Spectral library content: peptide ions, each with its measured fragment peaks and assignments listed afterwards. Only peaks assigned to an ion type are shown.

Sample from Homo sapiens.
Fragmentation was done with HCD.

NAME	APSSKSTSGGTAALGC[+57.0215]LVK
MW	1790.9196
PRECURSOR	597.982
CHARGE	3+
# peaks
129.103 = 57.52 y1-18
130.086 = 15.31 y1-17
133.043 = 11.93 imm(C(cam))
141.102 = 69.97 a2
147.113 = 28.71 y1
157.097 = 9.84 int. PS-28
169.097 = 51.81 b2
185.092 = 10.02 int. PS
216.134 = 12.40 int. SK
218.060 = 28.96 int. GC[+57.0215]
246.181 = 27.59 y2
331.144 = 65.82 int. LGC[+57.0215]
359.266 = 16.69 y3
400.220 = 9.99 int. PSSK
402.181 = 10.48 int. ALGC[+57.0215]
430.212 = 11.68 int. GC[+57.0215]LV
444.228 = 8.94 int. LGC[+57.0215]L
472.228 = 29.05 b11-18^2+
481.234 = 9.34 b11^2+
507.747 = 13.62 b12-18^2+
519.297 = 14.15 y4
576.318 = 100.00 y5
689.402 = 65.48 y6
760.439 = 75.54 y7
831.476 = 30.66 y8
860.412 = 11.60 b10
943.449 = 13.61 b11-18
961.454 = 9.93 b11
Confidence in the match: secure, 99%

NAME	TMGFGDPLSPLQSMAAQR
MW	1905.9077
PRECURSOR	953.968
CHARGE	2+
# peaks
120.082 = 30.96 imm(F)
175.120 = 27.91 y1
183.150 = 23.86 int. PL-28
201.125 = 8.91 int. LS
205.100 = 39.26 a2
211.146 = 16.82 int. PL
233.096 = 27.20 b2
242.152 = 9.22 int. LQ
290.118 = 31.96 b3
326.173 = 18.53 int. DPL
374.214 = 8.03 y3
377.148 = 28.20 int. GFGD
445.254 = 17.40 y4
591.222 = 14.94 b6-18
649.844 = 13.44 y12^2+
663.326 = 26.00 y6
1001.525 = 100.00 y9
1088.564 = 36.13 y10
1298.688 = 62.55 y12
Confidence in the match: secure, 99%

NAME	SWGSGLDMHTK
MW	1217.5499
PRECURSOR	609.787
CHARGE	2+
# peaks
110.072 = 15.87 imm(H)
129.103 = 14.22 y1-18
130.087 = 8.09 y1-17
147.114 = 12.60 y1
159.093 = 15.56 imm(W)
239.115 = 8.69 int. HT
246.125 = 100.00 a2
248.162 = 8.24 y2
269.108 = 7.47 int. MH
274.120 = 42.38 b2
331.142 = 5.79 b3
367.210 = 9.11 y3-18
385.222 = 15.06 y3
516.263 = 16.15 y4
631.290 = 9.45 y5
801.396 = 11.93 y7
888.427 = 13.15 y8
927.439 = 18.49 y9-18
945.451 = 63.04 y9
Confidence in the match: secure, 99%

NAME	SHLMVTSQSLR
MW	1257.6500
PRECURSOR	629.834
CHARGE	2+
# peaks
110.072 = 8.46 imm(H)
158.094 = 5.83 y1-17
175.120 = 30.18 y1
197.104 = 6.63 a2
201.124 = 7.22 int. VT
225.099 = 100.00 b2
320.172 = 13.46 b3-18
338.184 = 54.88 b3
469.220 = 9.52 b4
590.327 = 11.38 y5
691.378 = 29.22 y6
790.446 = 49.10 y7
921.491 = 65.53 y8
1034.558 = 57.03 y9
Confidence in the match: secure, 99%